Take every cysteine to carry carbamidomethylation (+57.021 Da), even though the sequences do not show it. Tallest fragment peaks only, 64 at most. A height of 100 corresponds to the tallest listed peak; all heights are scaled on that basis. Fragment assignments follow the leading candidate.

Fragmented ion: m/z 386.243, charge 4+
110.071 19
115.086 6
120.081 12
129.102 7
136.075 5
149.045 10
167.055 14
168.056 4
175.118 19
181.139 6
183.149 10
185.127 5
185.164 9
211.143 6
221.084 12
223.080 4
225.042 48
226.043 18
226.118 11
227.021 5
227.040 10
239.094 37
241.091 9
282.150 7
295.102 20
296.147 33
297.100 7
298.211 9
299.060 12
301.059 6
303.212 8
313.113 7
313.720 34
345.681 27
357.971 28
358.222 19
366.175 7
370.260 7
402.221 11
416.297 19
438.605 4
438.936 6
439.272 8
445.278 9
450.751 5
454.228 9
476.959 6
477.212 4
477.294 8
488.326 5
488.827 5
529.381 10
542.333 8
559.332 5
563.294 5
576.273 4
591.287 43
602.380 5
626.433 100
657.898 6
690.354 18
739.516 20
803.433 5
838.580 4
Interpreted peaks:
| m/z | ion |
|---|---|
| 175.118 | y1 +R |
| 303.212 | y2 +K |
| 416.297 | y3 +L |
| 529.381 | y4 +L |
| 626.433 | y5 +P |
| 313.720 | y5(2+) |
| 739.516 | y6 +L |
| 370.260 | y6(2+) |
| 838.580 | y7 +V |
| 488.326 | y8(2+) +H |
| 602.380 | y10(2+) +VE |
| 476.959 | y12(3+) +PQ |
| 357.971 | y12(4+) |
| 211.143 | b2 +LP |
| 803.433 | b7 |
| 402.221 | b7(2+) |
| 657.898 | y11-NH3(2+) |
| 183.149 | a2 |
| 366.175 | int. VEH |
| 454.228 | int. PQVE |
| 591.287 | int. PQVEH |
| 690.354 | int. PQVEHV |
| 110.071 | immonium H |
| 358.222 | y12(4+) iso1 |
| 477.294 | y12(3+) iso1 |
| 488.827 | y8(2+) iso1 |
Best match: LPQVEHVLPLLKR (very strong)
PTMs: none; Molecular formula: C72H124N20O17; Calculated mass: 1540.9453 Da; Matched intensity: 51%; Organism: Homo sapiens; Neutral mass: 1540.943 Da

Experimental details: In terms of species, the sample is from Homo sapiens. Digest: trypsin. Method used for fragmentation: HCD.